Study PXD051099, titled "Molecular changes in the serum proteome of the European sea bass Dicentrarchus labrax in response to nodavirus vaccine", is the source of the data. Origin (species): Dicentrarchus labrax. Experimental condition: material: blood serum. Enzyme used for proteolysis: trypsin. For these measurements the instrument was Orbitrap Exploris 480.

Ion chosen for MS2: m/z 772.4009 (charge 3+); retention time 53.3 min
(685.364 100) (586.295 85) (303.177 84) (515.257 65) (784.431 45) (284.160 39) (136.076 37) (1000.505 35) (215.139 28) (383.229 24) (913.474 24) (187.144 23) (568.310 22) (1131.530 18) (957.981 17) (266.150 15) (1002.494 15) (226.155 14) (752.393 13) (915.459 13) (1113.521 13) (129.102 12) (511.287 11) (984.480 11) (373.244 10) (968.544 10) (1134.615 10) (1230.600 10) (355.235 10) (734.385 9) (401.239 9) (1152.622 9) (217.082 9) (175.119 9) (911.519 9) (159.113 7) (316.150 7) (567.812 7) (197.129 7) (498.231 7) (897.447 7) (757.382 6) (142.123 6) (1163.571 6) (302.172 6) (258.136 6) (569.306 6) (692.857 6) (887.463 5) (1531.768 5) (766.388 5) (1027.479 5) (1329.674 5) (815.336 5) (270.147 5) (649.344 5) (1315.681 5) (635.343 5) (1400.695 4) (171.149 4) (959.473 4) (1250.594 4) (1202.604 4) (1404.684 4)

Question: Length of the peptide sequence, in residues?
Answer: The peptide is 22 residues long.

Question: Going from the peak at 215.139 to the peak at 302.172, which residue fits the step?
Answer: Here the gap is 87.033, a match for serine (S) with its residue mass of 87.032.

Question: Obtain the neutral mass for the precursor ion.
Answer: With 1.00728 as the proton mass, (m/z − 1.00728) × 3 = 2314.181 Da.

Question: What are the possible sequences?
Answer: ITSVPKN(deam)GLGPSYSEVVAPDQR (probable)

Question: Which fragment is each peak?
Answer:
| m/z | ion |
|---|---|
| 136.076 | imm Y |
| 175.119 | y1 |
| 187.144 | a2 |
| 197.129 | b2-H2O |
| 215.139 | b2 |
| 217.082 | internal SE |
| 226.155 | internal PK |
| 258.136 | y4²⁺ |
| 284.160 | b3-H2O |
| 302.172 | b3 |
| 303.177 | y2 |
| 316.150 | internal SEV |
| 373.244 | a4 |
| 383.229 | b4-H2O |
| 401.239 | b4 |
| 498.231 | y4-NH3 |
| 511.287 | internal PKN(deam)GL |
| 515.257 | y4 |
| 567.812 | b12-H2O²⁺ |
| 568.310 | internal PKN(deam)GLG |
| 586.295 | y5 |
| 649.344 | b13-H2O²⁺ |
| 685.364 | y6 |
| 692.857 | b14-H2O²⁺ |
| 757.382 | b15-H2O²⁺ |
| 766.388 | b15²⁺ |
| 784.431 | y7 |
| 911.519 | b9 |
| 913.474 | y8 |
| 957.981 | y18²⁺ |
| 968.544 | b10 |
| 1000.505 | y9 |
| 1134.615 | b12-H2O |
| 1152.622 | b12 |
| 1163.571 | y10 |
| 1250.594 | y11 |
| 1315.681 | b13 |
| 1404.684 | y13 |
| 1531.768 | b15 |

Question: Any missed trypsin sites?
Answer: 1 found, after K6.

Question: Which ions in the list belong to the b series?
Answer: b2, b3, b4, b9, b10, b12, b13 and b15.

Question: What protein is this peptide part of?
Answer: Fibronectin (fn1b, A0A8C4NUH6), residues 1663 to 1684.